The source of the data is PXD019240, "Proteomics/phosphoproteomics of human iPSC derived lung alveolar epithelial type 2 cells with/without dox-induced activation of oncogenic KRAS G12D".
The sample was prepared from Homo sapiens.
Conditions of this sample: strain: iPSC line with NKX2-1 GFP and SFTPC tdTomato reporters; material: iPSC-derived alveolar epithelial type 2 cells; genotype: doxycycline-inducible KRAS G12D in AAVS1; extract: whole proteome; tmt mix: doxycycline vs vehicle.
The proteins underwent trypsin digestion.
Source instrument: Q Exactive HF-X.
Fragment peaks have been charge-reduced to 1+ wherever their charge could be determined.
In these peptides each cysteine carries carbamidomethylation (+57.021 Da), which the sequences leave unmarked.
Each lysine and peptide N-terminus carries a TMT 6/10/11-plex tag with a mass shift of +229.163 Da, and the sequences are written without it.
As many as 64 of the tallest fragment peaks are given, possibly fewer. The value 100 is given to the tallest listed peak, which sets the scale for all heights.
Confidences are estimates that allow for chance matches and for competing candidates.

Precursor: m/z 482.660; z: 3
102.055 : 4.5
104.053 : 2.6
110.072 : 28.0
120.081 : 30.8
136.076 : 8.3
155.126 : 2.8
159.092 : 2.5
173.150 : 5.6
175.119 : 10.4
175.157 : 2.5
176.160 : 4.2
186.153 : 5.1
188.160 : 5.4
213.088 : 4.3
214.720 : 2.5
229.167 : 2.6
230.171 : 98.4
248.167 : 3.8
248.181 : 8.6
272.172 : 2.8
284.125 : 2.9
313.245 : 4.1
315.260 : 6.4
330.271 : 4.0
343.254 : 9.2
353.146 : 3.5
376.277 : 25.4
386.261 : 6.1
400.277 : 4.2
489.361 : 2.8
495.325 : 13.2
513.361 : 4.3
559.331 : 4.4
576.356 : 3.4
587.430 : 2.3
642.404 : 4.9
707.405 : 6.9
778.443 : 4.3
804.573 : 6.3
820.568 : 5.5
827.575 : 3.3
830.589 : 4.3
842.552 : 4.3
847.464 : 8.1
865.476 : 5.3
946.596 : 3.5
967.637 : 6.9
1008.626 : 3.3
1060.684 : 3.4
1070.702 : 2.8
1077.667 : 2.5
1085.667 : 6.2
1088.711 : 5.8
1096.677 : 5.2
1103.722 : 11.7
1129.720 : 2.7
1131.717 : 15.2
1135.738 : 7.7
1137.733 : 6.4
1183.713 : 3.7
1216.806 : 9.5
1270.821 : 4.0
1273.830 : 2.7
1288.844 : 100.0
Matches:
1. LGLEAKK: 90%
Modified residues: only the fixed ones | Intensity explained: 30% | Backbone bonds with an ion: 5 of 6 | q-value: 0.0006
What each peak is: 102.06 -> immonium E, 230.17 -> tag ion, 315.26 -> a1, 343.25 -> b1, 376.28 -> y1, 400.28 -> b2, 513.36 -> b3, 642.40 -> b4, 804.57 -> y3, 1070.70 -> b6, 1103.72 -> y6